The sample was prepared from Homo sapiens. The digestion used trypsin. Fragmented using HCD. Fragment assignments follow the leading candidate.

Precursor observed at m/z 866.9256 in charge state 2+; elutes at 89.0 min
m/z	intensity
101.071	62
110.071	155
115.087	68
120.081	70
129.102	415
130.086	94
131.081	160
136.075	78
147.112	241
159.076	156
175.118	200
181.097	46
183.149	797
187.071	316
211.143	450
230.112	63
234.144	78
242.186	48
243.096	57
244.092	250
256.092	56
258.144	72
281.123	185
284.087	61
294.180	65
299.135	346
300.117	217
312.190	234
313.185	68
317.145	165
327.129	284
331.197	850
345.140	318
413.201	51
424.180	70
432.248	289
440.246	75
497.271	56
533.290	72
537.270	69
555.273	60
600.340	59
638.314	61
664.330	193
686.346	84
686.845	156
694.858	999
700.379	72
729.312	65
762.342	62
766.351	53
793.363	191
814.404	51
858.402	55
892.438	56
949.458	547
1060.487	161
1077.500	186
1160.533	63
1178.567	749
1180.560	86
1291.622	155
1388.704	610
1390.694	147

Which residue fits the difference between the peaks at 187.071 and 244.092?
The interval measures 57.021 and matches glycine (G), residue mass 57.021.

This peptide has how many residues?
Residue count: 17.

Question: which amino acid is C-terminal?
Residue: lysine (K).

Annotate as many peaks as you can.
{"Imm-Q": 101.071, "y1-H2O": 129.102, "y1-NH3": 130.086, "y1": 147.112, "a2": 159.076, "int(PI-CO)": 183.149, "b2": 187.071, "int(PI)": 211.143, "int(TQ)": 230.112, "y2": 234.144, "b3": 244.092, "int(TPI-H2O)": 294.180, "int(TPI)": 312.190, "y3-H2O": 313.185, "a4": 317.145, "b4-H2O": 327.129, "y3": 331.197, "b4": 345.140, "b5-H2O": 424.180, "y4": 432.248, "int(PITQ)": 440.246, "int(PITQG)": 497.271, "y5": 533.290, "b6-H2O": 537.270, "b6": 555.273, "b7-H2O": 638.314, "y6": 664.330, "y13-NH3²⁺": 686.346, "y13²⁺": 694.858, "y7": 793.363, "precursor-NH3²⁺": 858.402, "y8": 892.438, "y9": 949.458, "y10-NH3": 1060.487, "y11": 1178.567, "y13": 1388.704}

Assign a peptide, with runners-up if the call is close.
ADGTPITQGVEMTTPSK
Conf.: 0.99
Alternative assignments: none